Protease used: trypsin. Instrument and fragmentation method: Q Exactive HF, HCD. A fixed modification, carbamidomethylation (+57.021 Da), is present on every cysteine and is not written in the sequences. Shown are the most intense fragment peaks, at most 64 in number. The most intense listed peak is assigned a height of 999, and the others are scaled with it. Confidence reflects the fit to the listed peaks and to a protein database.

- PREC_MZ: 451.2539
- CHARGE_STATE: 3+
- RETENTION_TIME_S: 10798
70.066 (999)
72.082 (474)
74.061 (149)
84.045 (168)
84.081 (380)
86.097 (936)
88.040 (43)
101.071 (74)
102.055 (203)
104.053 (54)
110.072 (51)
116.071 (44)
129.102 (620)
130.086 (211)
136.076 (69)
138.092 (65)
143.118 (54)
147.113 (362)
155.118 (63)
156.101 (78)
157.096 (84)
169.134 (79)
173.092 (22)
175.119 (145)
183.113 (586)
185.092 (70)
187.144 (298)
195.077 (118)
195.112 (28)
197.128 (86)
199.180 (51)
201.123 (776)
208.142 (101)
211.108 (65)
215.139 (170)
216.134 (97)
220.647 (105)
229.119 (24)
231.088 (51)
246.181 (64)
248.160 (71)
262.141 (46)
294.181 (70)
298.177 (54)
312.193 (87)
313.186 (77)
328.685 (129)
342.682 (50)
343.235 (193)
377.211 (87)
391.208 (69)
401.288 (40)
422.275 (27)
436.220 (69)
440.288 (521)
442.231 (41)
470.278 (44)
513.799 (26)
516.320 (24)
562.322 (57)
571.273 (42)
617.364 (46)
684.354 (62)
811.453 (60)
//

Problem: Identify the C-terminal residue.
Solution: Residue: lysine (K).

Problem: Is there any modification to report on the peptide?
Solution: Nope.

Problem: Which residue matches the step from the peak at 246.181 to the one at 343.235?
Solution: The two peaks differ by 97.054; this matches proline (P), residue mass 97.053.

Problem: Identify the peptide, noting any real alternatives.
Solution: EVPSKEELPPVK
Reliability: firm

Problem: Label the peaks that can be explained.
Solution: y1 147.113; y1++ 74.061; y2 246.181; y3 343.235; y4 440.288; y4++ 220.647; y7 811.453; y8++ 470.278; y9++ 513.799; y10++ 562.322; b2 229.119; y1-H2O 129.102; y1-NH3 130.086; y4-H2O 422.275; b2-H2O 211.108; a1 102.055; a2 201.123; a3 298.177; int. PS-CO 157.096; int. VP-CO 169.134; int. PS 185.092; int. PP 195.112; int. VP 197.128; int. SK 216.134; int. PPV 294.181; int. PSK 313.186; int. PSKE 442.231; int. PSKEE 571.273; int. PSKEEL 684.354; imm. P 70.066; imm. V 72.082; imm. E-H2O 84.045; imm. K-NH3 84.081; imm. L/I 86.097

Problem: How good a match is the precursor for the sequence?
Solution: Using the theoretical m/z of 451.2538, one obtains an error of +0.3 ppm.

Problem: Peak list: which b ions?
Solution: b2.

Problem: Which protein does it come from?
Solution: Microtubule associated protein 1B (MAP1B, A0ABI7Y8G7), residues 606 to 617.